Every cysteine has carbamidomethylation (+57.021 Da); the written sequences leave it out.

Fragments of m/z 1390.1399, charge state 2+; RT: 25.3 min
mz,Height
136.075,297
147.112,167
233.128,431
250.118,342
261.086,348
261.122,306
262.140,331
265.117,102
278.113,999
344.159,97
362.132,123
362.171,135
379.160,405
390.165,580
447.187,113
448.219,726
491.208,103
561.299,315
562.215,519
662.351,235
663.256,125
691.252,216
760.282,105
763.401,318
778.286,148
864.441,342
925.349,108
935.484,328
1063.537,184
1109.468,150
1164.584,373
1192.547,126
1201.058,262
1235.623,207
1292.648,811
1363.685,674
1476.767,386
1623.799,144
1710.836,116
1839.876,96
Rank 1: NYTPYEGDESFLAGATQATTTLWDK
Confidence in the match: high
Modified residues: none
Calculated mass: 2778.2661 Da
Precursor mass error: -0.3 ppm
Matched intensity: 91%
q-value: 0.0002
Neutral mass: 2778.265 Da
Order not fixed by the main ion series: N1-Y2, P4-F11
Fragment annotation: {"y1": 147.112, "y2": 262.140, "y3": 448.219, "y4": 561.299, "y5": 662.351, "y6": 763.401, "y7": 864.441, "y8": 935.484, "y9": 1063.537, "y10": 1164.584, "y11": 1235.623, "y12": 1292.648, "y13": 1363.685, "y14": 1476.767, "y22²⁺": 1201.058, "b2": 278.113, "b3": 379.160, "y22-NH3²⁺": 1192.547, "b2-NH3": 261.086, "b3-NH3": 362.132, "a2": 250.118, "internal-PY-CO": 233.128, "internal-PY": 261.122, "internal-YT": 265.117, "internal-YTP-H2O": 344.159, "internal-YTP": 362.171, "internal-PYE": 390.165, "internal-PYEG": 447.187, "internal-PYEGD": 562.215, "internal-PYEGDE": 691.252, "immonium Y": 136.075}

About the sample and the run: The enzyme used for digestion was trypsin. Fragment spectra were generated by HCD and measured on Q Exactive HF.